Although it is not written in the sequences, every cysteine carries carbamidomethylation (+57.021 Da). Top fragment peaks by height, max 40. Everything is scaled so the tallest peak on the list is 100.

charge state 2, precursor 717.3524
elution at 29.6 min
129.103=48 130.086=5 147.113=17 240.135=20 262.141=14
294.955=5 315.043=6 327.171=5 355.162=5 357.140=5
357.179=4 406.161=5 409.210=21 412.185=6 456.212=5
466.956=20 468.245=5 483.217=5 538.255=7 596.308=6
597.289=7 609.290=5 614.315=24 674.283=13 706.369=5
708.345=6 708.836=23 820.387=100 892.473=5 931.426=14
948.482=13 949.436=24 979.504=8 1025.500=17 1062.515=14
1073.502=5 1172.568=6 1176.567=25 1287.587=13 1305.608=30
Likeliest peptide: KENLEPNAEFDK (very strong)
PTMs: none
Elemental formula: C62H96N16O23
Precursor mass error: +4.8 ppm
Bonds covered: 10 of 11
From protein: Protein DBF4 homolog A (DBF4, Q9UBU7)
Location: 587-598
Taxon: Homo sapiens
Precursor neutral mass: 1432.690 Da
Order not fixed by the main ion series: P6-N7
Assignments:
147.113 → y1 +K
262.141 → y2 +D
409.210 → y3 +F
538.255 → y4 +E
609.290 → y5 +A
820.387 → y7 +PN
949.436 → y8 +E
1062.515 → y9 +L
1176.567 → y10 +N
1305.608 → y11 +E
614.315 → b5
1025.500 → b9
1172.568 → b10 +F
1287.587 → b11 +D
129.103 → y1-H2O
130.086 → y1-NH3
931.426 → y8-H2O
240.135 → b2-H2O
355.162 → b3-NH3
468.245 → b4-NH3
596.308 → b5-H2O
597.289 → b5-NH3
708.345 → p-H2O 2+
708.836 → p-NH3 2+
357.179 → internal ENL
412.185 → internal EPNA
674.283 → internal PNAEFD

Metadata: Organism(s): Homo sapiens. Protein cleavage by trypsin. Peptide fragmentation: HCD.